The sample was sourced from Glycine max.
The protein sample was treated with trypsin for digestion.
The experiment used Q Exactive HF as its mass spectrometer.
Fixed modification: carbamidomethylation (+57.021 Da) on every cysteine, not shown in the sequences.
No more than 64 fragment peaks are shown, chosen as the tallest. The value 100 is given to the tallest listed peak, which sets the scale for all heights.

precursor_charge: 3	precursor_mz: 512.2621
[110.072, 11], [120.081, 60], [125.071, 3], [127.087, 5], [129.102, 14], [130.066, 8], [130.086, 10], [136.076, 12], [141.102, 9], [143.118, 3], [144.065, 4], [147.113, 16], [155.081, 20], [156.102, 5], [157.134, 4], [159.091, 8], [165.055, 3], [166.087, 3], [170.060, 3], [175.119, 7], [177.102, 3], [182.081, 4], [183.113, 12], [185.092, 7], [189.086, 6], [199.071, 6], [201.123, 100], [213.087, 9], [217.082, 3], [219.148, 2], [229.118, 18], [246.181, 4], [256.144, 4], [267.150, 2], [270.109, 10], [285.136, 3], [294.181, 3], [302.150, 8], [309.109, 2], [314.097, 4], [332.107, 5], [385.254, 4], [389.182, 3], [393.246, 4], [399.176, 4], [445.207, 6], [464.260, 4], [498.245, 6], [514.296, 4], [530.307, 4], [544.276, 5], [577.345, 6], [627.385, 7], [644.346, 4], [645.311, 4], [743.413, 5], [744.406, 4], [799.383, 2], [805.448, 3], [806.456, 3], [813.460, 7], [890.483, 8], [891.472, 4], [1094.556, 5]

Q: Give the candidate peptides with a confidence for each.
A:
* DLDPGFFVNHFVK (99%)

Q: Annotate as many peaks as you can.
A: {"110.072": "immonium H", "120.081": "immonium F", "127.087": "internal-PG-28", "129.102": "y1-18", "130.086": "y1-17", "147.113": "y1", "155.081": "internal-PG", "185.092": "internal-DP-28", "201.123": "a2", "213.087": "internal-DP", "229.118": "b2", "246.181": "y2", "270.109": "internal-DPG", "302.150": "internal-PGF", "393.246": "y3", "399.176": "internal-NHF", "498.245": "internal-FVNH", "530.307": "y4", "644.346": "y5", "645.311": "b11^2", "743.413": "y6", "890.483": "y7", "1094.556": "y9"}

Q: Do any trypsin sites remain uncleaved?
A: None present.

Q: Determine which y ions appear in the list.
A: y1, y2, y3, y4, y5, y6, y7 and y9.

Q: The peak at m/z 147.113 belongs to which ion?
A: The signal at m/z 147.113 corresponds to y1, namely the last residue (K), charge 1+.